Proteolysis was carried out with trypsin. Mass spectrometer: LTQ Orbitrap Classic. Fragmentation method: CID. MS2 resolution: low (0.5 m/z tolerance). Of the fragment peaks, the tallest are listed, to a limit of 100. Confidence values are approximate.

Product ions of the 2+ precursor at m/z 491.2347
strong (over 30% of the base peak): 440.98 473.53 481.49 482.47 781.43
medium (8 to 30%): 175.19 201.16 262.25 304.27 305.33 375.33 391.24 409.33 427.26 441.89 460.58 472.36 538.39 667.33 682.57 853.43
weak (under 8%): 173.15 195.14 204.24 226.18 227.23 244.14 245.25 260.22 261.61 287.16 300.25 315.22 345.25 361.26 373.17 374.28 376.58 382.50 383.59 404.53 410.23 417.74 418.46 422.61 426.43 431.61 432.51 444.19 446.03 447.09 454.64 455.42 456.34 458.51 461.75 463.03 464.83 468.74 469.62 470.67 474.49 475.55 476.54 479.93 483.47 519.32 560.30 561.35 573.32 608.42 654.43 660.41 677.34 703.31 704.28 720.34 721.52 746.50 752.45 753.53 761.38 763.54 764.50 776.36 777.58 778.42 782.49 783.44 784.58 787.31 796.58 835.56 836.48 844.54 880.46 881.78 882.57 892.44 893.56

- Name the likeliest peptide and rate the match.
  VTNEEFSR 99%

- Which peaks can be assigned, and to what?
  precursor-H2O 2+ 482.47, y6 781.43, y4 538.39, y5 667.33, y3 409.33, y6 2+ or y3-H2O 391.24, b4-NH3 427.26, b2 201.16, y1 175.19, y2 262.25, y7 882.57, b4 444.19, b6 720.34, b5 573.32, a2 173.15, y6 isotope 782.49, y3 isotope 410.23

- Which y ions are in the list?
  y1, y2, y3, y4, y5, y6 and y7.

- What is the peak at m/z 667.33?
  The peak at m/z 667.33 comes from y5, that is, the last 5 residues (EEFSR), charge 1+.

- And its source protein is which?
  L-threonylcarbamoyladenylate synthase (KQP74_23935, A0AB38UDA2), residues 110 to 117 (not unique: other genes encoding it, 4).